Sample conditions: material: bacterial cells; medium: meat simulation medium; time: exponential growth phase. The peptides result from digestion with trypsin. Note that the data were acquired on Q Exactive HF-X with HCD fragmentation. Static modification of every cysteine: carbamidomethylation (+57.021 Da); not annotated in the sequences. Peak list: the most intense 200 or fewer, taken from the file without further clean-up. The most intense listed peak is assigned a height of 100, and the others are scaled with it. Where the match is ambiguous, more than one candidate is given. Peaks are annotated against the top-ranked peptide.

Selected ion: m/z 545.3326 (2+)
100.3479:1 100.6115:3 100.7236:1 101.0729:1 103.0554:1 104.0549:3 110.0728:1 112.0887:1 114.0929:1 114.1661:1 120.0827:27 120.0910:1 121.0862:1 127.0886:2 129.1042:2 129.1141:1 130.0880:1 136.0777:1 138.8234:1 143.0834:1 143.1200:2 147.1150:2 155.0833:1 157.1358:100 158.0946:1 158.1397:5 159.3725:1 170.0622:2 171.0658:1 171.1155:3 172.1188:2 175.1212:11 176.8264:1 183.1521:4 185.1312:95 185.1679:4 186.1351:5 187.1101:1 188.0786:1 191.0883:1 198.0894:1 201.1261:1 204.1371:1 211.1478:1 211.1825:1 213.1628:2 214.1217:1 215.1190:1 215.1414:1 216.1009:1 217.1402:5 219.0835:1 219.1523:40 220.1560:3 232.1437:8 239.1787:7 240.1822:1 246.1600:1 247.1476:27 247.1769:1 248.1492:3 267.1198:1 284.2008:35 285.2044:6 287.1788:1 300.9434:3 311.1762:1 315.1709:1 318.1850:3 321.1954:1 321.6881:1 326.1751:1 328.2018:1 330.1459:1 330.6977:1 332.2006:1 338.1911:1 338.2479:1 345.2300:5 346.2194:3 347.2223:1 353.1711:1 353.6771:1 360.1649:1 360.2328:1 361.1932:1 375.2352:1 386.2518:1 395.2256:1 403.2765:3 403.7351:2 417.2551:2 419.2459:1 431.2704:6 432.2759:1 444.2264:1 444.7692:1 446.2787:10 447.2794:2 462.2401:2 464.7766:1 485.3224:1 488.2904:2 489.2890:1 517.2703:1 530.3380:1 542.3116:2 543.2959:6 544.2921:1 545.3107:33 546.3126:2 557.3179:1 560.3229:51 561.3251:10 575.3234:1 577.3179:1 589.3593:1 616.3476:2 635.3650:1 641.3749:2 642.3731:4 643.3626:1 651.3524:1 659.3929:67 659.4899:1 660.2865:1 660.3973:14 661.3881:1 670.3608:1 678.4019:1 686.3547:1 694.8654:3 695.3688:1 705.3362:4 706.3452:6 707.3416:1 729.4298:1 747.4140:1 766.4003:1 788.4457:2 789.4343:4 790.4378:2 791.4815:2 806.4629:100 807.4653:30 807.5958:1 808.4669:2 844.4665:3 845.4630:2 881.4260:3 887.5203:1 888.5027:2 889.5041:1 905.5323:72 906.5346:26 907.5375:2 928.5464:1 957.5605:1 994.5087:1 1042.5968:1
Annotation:
mz,ion
175.1212,y1 +R
232.1437,y2 +G
345.2300,y3 +I
446.2787,y4 +T
560.3229,y5 +N
659.3929,y6 +V
806.4629,y7 +F
403.7351,y7(2+)
905.5323,y8 +V
185.1312,b2 +AI
284.2008,b3 +V
431.2704,b4 +F
530.3380,b5 +V
158.0946,y1-NH3
215.1190,y2-NH3
328.2018,y3-NH3
542.3116,y5-H2O
543.2959,y5-NH3
321.1954,y6-H2O(2+)
321.6881,y6-NH3(2+)
788.4457,y7-H2O
789.4343,y7-NH3
395.2256,y7-NH3(2+)
887.5203,y8-H2O
888.5027,y8-NH3
157.1358,a2
403.2765,a4
143.1200,internal-IG-CO
171.1155,internal-IG
185.1679,internal-IV-CO
198.0894,internal-NT-H2O
213.1628,internal-IV
214.1217,internal-VN
215.1414,internal-TI
216.1009,internal-NT
219.1523,internal-VF-CO
247.1476,internal-VF
315.1709,internal-VNT
346.2194,internal-VFV
360.2328,internal-IVF
361.1932,internal-FVN
462.2401,internal-FVNT
112.0887,imm R-NH3
120.0827,imm F
129.1141,imm R
121.0862,imm F M+1
158.1397,a2 M+1
186.1351,b2 M+1
220.1560,internal-VF-CO M+1
248.1492,internal-VF M+1
285.2044,b3 M+1
347.2223,internal-VFV M+1
432.2759,b4 M+1
447.2794,y4 M+1
561.3251,y5 M+1
660.3973,y6 M+1
790.4378,y7-NH3 M+1
807.4653,y7 M+1
808.4669,y7 M+2
889.5041,y8-NH3 M+1
906.5346,y8 M+1
907.5375,y8 M+2
Candidates, best first:
1. AIVFVNTIGR (near certain, 99%)
Modified residues: none
Monoisotopic mass: 1088.6342 Da
Share of listed intensity explained: 83%
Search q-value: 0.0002
Neutral mass: 1088.651 Da
Order taken from the database: A1-I2
Likely also present: MLDLQLEAR, charge 2, m/z 544.80; its peaks: y2 246.1600, b3 360.1649, y4 488.2904, y5 616.3476, y7 844.4665